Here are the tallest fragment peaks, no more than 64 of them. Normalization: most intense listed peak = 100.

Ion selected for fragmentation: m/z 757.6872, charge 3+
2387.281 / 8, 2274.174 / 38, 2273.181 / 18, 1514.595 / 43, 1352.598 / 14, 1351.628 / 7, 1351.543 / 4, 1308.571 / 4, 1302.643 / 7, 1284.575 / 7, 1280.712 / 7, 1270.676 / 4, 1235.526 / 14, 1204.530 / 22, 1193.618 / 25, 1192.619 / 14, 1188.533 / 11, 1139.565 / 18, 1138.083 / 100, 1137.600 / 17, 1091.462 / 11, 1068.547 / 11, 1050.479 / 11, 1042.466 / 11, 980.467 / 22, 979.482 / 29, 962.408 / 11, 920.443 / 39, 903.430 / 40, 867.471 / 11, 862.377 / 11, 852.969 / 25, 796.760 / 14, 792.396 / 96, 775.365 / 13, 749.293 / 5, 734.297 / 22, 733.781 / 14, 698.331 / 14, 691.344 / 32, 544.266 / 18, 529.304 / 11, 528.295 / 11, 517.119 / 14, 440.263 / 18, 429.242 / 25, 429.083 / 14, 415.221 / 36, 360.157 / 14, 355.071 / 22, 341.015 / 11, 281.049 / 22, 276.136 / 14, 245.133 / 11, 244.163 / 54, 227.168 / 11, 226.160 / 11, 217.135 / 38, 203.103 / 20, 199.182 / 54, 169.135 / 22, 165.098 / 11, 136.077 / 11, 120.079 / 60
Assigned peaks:
y2 +PK: 244.163
y4 +NA: 429.242
y5 +D: 544.266
y6 +F: 691.344
y7 +T: 792.396
y8 +Q: 920.443
b2 +LM: 245.133
b3 +D: 360.157
b10: 1204.530
b11 +F: 1351.628
y7-17: 775.365
y8-17: 903.430
y9-17: 1050.479
y11-17: 1284.575
a2: 217.135
imm F: 120.079
imm Y: 136.077
Plausible peptides: {"LMDYGKDFYAFQTFDNAPK": 0.99}
Mods: none
Calculated mass: 2270.0354 Da
Matched intensity: 37%
Measured neutral mass: 2270.040 Da

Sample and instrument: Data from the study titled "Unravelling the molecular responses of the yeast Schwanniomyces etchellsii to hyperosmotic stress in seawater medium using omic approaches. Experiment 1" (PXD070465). Conditions of this sample: organism: Schwanniomyces etchellsii; strain: CECT 11406; material: yeast cells. Digestion enzyme: trypsin. Instrument = TripleTOF 6600+.